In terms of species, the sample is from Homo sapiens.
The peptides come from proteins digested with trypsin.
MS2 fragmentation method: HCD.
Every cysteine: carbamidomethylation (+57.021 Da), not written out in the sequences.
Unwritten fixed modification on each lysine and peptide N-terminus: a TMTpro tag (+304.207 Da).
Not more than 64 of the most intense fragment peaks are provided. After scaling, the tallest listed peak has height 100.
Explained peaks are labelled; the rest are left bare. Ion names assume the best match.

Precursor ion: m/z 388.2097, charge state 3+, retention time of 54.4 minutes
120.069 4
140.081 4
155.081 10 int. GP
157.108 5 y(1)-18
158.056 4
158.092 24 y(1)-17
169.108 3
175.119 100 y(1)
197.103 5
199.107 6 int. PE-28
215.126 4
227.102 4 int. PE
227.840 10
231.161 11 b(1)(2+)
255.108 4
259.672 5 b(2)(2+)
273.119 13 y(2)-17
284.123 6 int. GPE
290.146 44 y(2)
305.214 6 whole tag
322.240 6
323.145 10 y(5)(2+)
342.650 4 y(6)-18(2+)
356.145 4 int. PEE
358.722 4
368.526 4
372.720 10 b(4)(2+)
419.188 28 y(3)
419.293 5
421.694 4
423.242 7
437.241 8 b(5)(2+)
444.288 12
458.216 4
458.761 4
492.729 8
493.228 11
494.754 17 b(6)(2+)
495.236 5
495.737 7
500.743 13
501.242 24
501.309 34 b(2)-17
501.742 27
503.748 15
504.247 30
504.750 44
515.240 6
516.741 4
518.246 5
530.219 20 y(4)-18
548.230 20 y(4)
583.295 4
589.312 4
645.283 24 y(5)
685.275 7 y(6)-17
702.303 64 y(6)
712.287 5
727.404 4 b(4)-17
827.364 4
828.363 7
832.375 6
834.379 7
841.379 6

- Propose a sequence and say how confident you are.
  RGPEEDR
Probability: 0.99

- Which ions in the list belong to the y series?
  y1, y2, y3, y4, y5 and y6.

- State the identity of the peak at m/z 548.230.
  m/z 548.230 is assigned as y(4), that is, the last 4 residues (EEDR), charge 1+.

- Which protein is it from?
  Eukaryotic translation initiation factor 3 subunit A (EIF3A, Q14152), residues 970 to 976.

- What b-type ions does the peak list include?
  b1, b2, b4, b5 and b6.